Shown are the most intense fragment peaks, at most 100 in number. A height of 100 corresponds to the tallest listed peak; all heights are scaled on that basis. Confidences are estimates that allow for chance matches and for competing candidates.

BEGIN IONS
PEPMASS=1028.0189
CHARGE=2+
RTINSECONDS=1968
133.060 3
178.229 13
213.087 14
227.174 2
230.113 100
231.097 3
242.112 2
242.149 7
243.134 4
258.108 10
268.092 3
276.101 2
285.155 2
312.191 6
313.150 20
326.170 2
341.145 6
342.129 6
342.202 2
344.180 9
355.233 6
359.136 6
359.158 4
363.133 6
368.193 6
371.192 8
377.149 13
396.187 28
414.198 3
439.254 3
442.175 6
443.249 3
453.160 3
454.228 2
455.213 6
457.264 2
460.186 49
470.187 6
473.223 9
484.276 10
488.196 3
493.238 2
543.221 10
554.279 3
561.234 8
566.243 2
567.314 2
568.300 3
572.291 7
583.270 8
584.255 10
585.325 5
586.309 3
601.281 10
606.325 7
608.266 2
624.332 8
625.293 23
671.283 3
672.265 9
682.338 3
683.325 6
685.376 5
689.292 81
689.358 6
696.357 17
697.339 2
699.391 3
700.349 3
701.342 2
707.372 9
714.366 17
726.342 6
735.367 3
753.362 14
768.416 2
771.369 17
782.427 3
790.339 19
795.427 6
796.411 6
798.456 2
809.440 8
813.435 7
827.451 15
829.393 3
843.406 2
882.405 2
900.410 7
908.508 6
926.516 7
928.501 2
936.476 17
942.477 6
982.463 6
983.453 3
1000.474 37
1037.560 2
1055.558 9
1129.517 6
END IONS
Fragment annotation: {"y1 +N": 133.06, "y2 +P": 230.11, "y3 +M[Oxidation]": 377.15, "y7": 689.29, "y8 +T": 790.34, "y10 +PL": 1000.47, "y11 +E": 1129.52, "b2 +LL": 227.17, "b3 +Q": 355.23, "b4 +E": 484.28, "b5 +T": 585.33, "b6 +E": 714.37, "b7 +L": 827.45, "b8 +V": 926.52, "b9 +E": 1055.56, "y2-NH3": 213.09, "y3-CH4SO": 313.15, "y3-H2O": 359.14, "y7-CH4SO": 625.29, "y7-H2O": 671.28, "y7-NH3": 672.27, "y8-CH4SO": 726.34, "y10-CH4SO": 936.48, "y10-H2O": 982.46, "y10-NH3": 983.45, "b5-H2O": 567.31, "b5-NH3": 568.30, "b6-H2O": 696.36, "b6-NH3": 697.34, "b7-H2O": 809.44, "b8-H2O": 908.51, "internal ET": 231.10, "internal PSG": 242.11, "internal LQ": 242.15, "internal EL": 243.13, "internal QE": 258.11, "internal GAM[Oxidation]": 276.10, "internal PLT": 312.19, "internal VEP": 326.17, "internal QET-H2O": 341.15, "internal ELV": 342.20, "internal TEL": 344.18, "internal QET": 359.16, "internal SGAM[Oxidation]": 363.13, "internal LQE": 371.19, "internal LVEP": 439.25, "internal TELV": 443.25, "internal PSGAM[Oxidation]": 460.19, "internal ETEL": 473.22, "internal QETE": 488.20}
Ranking:
  LLQETELVEPLTPSGAM[Oxidation]PN | 0.99
Mods: oxidation on M17; Calculated mass: 2054.0242 Da; Matched intensity: 68%; Cleavages seen: 13 of 18; Protein match: Receptor tyrosine-protein kinase erbB-2 (ERBB2, P04626); Protein positions: 690-708; Organism: Homo sapiens

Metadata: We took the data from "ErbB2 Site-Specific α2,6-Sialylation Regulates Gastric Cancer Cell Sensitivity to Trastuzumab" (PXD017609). The sample was taken from Homo sapiens. The study maps site-specific N-glycosylation of the ErbB2 receptor in gastric cancer cells and asks how ST6Gal1-mediated alpha2,6-sialylation affects trastuzumab sensitivity. ErbB2 was immunoprecipitated from NCI-N87 wild-type and three CRISPR ST6GAL1 knockout clones (two biological replicates), gel-purified and analysed by glycoproteomics. Experimental condition: material: ErbB2 immunoprecipitate, gel band. Peptides were generated by digestion with trypsin. The fragmentation method was HCD, and the measurements were made on Orbitrap Fusion.